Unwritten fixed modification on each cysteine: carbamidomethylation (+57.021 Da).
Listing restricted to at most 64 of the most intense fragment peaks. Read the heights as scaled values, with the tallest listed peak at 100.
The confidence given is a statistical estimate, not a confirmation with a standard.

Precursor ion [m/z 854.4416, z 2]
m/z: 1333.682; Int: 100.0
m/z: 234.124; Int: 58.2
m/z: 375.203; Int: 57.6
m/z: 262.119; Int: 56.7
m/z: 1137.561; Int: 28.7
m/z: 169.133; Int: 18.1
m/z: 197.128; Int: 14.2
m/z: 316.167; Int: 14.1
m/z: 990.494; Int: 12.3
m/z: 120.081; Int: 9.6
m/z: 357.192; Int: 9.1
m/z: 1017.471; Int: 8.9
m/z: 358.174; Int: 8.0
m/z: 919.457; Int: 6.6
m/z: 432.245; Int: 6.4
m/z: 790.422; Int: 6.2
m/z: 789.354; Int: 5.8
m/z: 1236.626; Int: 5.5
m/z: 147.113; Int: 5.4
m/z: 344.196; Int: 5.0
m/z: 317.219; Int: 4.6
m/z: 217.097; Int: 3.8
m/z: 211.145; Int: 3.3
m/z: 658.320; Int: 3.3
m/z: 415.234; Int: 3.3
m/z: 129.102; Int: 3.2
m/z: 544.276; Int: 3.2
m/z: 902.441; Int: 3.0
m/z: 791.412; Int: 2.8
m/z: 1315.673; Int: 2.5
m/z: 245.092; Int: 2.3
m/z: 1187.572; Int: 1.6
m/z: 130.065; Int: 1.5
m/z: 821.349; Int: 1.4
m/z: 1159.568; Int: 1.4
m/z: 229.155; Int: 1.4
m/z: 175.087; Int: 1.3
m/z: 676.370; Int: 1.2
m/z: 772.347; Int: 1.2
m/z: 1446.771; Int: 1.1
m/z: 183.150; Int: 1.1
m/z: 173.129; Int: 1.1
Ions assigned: 147.11 (y1) | 317.22 (y3) | 432.25 (y4) | 676.37 (y6) | 919.46 (y8) | 990.49 (y9) | 1137.56 (y10) | 1236.63 (y11) | 1333.68 (y12) | 1446.77 (y13) | 262.12 (b2) | 375.20 (b3) | 129.10 (y1-H2O) | 1315.67 (y12-H2O) | 245.09 (b2-NH3) | 357.19 (b3-H2O) | 358.17 (b3-NH3) | 234.12 (a2) | 169.13 (int(PV-CO)) | 183.15 (int(LP-CO)) | 197.13 (int(PV)) | 211.15 (int(LP)) | 344.20 (int(PVF)) | 415.23 (int(PVFA)) | 544.28 (int(PVFAE)) | 658.32 (int(PVFAEN)) | 120.08 (imm(F))
Proposed peptide: NFLPVFAENMIDGIK 0.99
PTMs: none
Theoretical neutral mass: 1706.8702 Da
Explained intensity: 89%
Cleavages seen: 10 of 14
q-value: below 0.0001
Organism: Nitrososphaera viennensis
Measured neutral mass: 1706.869 Da

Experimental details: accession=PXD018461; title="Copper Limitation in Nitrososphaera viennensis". organism=Nitrososphaera viennensis EN76. Conditions of this sample: strain: EN76; material: cells; treatment: copper limitation (TETA chelator); time: 13 days; extract: TRIzol protein extract. The enzyme used for digestion was trypsin. Source instrument: Q Exactive Plus. Fragment peaks have been charge-reduced to 1+ wherever their charge could be determined.